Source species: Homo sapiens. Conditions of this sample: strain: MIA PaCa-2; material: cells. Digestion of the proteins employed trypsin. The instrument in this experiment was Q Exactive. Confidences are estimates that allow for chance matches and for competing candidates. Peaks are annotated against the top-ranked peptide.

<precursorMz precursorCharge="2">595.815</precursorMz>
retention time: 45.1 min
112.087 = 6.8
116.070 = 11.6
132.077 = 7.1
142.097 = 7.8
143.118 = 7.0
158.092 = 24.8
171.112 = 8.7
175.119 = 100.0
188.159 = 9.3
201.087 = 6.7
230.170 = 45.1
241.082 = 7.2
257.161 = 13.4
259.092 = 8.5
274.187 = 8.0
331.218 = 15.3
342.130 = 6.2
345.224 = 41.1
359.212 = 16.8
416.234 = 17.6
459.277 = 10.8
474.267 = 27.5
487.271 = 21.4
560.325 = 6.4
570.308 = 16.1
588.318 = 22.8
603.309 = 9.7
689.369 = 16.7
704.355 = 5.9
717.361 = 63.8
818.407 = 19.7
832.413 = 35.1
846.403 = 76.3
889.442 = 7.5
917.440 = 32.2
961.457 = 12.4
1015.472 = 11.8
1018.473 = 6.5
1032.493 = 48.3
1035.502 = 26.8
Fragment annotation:
y1: 175.119
y2: 274.187
y3: 345.224
y4: 474.267
y5: 603.309
y6: 704.355
y8: 832.413
b1: 359.212
b2: 416.234
b3: 487.271
b4: 588.318
b5: 717.361
b6: 846.403
b7: 917.440
y1-NH3: 158.092
y2-NH3: 257.161
b4-H2O: 570.308
a1: 331.218
a3: 459.277
a4: 560.325
a5: 689.369
a6: 818.407
a7: 889.442
internal AV-CO: 143.118
internal AV: 171.112
internal EA: 201.087
internal EE-H2O: 241.082
internal EE: 259.092
R-NH3 immonium: 112.087
cleaved tag: 230.170
Possible peptides:
#1 (tmt)-EGATEEAVR (confidence 99%)
Mods: a TMT 6/10/11-plex tag on the N-terminus
Chemical formula: C46[13C]4H84N13[15N]O19
Calculated mass: 1189.6142 Da
Intensity explained: 83%
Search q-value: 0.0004
Protein: Methylthioribose-1-phosphate isomerase (MRI1, Q9BV20)
Protein positions: 114-122
Taxon: Homo sapiens
Observed mass: 1189.615 Da
Stretches of unproven order: none